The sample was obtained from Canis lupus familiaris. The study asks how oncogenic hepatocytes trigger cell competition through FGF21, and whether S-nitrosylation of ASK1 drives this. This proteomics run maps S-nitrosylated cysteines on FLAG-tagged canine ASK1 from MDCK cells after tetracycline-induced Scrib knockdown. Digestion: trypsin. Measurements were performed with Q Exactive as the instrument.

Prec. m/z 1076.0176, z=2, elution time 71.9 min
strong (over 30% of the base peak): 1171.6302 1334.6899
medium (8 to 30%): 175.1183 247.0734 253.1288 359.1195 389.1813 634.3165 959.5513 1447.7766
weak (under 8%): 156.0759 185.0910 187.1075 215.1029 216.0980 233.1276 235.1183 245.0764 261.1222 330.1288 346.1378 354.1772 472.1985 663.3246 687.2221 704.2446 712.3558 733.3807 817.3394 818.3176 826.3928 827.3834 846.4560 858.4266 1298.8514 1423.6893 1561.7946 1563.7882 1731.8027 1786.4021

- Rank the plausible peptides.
  1. MDVDENLYPDLLVGSLSDR, probability 99%

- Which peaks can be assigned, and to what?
  175.12 -> y1 | 187.11 -> int(DV-CO) | 215.10 -> int(DV) | 233.13 -> int(YP-CO) | 245.08 -> int(DE) | 247.07 -> b2 | 261.12 -> int(YP) | 330.13 -> int(DVD) | 346.14 -> b3 | 359.12 -> int(DEN) | 472.20 -> int(DENL) | 634.32 -> y6 | 687.22 -> b6-NH3 | 704.24 -> b6 | 733.38 -> y7 | 817.34 -> b7 | 846.46 -> y8 | 959.55 -> y9 | 1171.63 -> y11 | 1334.69 -> y12 | 1447.78 -> y13 | 1561.79 -> y14

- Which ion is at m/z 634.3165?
  The peak at m/z 634.3165 is the ion y6, which here means the last 6 residues (GSLSDR), charge 1+.

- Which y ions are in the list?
  y1, y6, y7, y8, y9, y11, y12, y13 and y14.